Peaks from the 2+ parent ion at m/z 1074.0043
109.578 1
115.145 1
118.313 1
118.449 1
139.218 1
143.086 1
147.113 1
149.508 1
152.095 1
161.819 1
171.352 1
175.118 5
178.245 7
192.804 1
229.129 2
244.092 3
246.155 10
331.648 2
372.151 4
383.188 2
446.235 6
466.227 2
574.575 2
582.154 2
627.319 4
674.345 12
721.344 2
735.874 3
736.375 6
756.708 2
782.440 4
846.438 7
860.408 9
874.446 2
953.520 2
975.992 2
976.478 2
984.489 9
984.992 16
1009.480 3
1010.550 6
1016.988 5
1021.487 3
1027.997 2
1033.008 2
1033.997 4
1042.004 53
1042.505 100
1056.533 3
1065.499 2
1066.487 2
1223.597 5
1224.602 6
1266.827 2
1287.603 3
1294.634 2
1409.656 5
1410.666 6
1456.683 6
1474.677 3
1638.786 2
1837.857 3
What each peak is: 175.12 = y1; 246.16 = y2; 446.24 = y4; 674.35 = y6; 860.41 = y8; 244.09 = b2; 372.15 = b3; 627.32 = b5; 1287.60 = b11; 229.13 = y2-NH3; 1456.68 = y14-CH4SO; 1223.60 = b11-CH4SO; 1294.63 = b12-CH4SO; 1409.66 = b13-CH4SO; 1837.86 = b17-CH4SO; 1042.00 = precursor-CH4SO²⁺; 1065.50 = precursor-NH3²⁺; 1042.51 = precursor-CH4SO²⁺ isotope; 1224.60 = b11-CH4SO isotope; 1410.67 = b13-CH4SO isotope
Candidates:
  DQQVRPSM[Oxidation]ITDADVEAEAR (probable, 90%)
PTMs: oxidation on M8
Mass error: -0.9 ppm
Cleavages seen: 8 of 18
Precursor neutral mass: 2145.994 Da
Order taken from the database: D1-Q2, V4-R5, P6-D11, A12-D13, V14-E15, A16-E17

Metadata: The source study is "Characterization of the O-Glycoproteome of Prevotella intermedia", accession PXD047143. The specimen is from Prevotella intermedia ATCC 25611 = DSM 20706. Conditions of this sample: strain: ATCC 25611. Proteins were digested with trypsin. Instrument | Orbitrap Fusion Lumos.